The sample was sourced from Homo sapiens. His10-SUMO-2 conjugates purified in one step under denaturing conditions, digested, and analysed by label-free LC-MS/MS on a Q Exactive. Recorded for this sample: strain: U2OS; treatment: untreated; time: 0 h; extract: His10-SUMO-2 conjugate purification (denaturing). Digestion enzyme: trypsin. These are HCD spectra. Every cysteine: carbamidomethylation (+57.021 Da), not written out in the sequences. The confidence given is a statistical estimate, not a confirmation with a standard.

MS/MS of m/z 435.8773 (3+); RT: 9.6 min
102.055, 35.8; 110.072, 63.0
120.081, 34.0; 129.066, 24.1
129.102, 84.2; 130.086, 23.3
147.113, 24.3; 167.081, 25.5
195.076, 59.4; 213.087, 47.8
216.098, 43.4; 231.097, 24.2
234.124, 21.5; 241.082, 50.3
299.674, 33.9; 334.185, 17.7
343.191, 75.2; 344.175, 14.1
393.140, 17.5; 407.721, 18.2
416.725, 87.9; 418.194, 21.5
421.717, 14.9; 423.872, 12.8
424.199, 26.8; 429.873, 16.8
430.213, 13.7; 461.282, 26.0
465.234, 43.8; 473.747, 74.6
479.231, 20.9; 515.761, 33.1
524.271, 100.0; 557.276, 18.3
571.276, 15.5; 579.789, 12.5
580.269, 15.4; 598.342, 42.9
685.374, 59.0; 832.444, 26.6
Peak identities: [(102.055, "a1"), (110.072, "immonium H"), (120.081, "immonium F"), (129.102, "y1-H2O"), (130.086, "y1-NH3"), (147.113, "y1"), (216.098, "internal-TN"), (231.097, "a2"), (241.082, "b2-H2O"), (299.674, "y5²⁺"), (334.185, "y6-H2O²⁺"), (343.191, "y6²⁺"), (407.721, "y7-H2O²⁺"), (416.725, "y7²⁺"), (429.873, "prec-H2O³⁺"), (461.282, "y4"), (465.234, "y8-NH3²⁺"), (473.747, "y8²⁺"), (515.761, "y9-NH3²⁺"), (524.271, "y9²⁺"), (579.789, "y10-H2O²⁺"), (598.342, "y5"), (685.374, "y6"), (832.444, "y7")]
Best hit: EETNFSHRTGK
ID confidence: high, 99%
PTMs: none
Chemical formula: C54H84N18O20
Calculated monoisotopic mass: 1304.6109 Da
Precursor error: -0.7 ppm
Share of listed intensity explained: 74%
Stretches of unproven order: R8-G10